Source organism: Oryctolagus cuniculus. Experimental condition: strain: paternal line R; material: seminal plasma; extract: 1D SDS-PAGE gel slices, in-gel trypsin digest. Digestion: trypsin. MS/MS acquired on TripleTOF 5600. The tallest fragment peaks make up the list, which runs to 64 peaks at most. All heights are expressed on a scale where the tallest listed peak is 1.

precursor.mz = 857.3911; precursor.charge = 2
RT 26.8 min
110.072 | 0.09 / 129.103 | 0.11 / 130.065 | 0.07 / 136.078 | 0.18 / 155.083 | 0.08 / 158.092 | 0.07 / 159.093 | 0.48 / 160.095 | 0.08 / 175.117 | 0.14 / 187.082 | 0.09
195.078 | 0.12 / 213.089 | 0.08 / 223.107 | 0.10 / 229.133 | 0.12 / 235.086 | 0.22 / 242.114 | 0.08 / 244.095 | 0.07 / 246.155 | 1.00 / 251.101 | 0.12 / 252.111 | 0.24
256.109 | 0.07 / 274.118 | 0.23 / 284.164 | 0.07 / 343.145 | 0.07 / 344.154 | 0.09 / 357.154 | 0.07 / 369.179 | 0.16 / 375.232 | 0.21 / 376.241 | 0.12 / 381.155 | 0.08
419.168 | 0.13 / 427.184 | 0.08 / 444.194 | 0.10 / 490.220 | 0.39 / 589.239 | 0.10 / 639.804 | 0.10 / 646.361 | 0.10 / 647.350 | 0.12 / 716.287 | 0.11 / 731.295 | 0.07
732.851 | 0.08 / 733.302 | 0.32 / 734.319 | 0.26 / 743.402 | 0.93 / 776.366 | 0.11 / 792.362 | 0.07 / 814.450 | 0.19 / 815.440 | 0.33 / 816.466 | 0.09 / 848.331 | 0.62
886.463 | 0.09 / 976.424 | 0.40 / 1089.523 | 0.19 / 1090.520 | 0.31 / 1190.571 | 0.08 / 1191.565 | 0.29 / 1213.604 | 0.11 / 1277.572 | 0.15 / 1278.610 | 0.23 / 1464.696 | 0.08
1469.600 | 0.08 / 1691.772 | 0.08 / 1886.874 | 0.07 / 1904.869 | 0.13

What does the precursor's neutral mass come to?
Multiplying (m/z − 1.00728) by 2 gives a neutral mass of 1712.768 Da.

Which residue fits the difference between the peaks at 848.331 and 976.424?
Observed 128.093, residue mass 128.095, matched to lysine (K).

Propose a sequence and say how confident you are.
1) YSWSTLKDQDEDAR | 99%

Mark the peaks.
- 136.078: imm. Y
- 158.092: y1-NH3
- 159.093: imm. W
- 160.095: imm. W 13C
- 175.117: y1
- 223.107: a2
- 246.155: y2
- 251.101: b2
- 274.118: int(SW)
- 344.154: y3-NH3
- 419.168: b3-H2O
- 490.220: y4
- 716.287: y6-NH3
- 733.302: y6
- 848.331: y7
- 976.424: y8
- 1089.523: y9
- 1190.571: y10
- 1277.572: y11

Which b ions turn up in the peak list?
b2.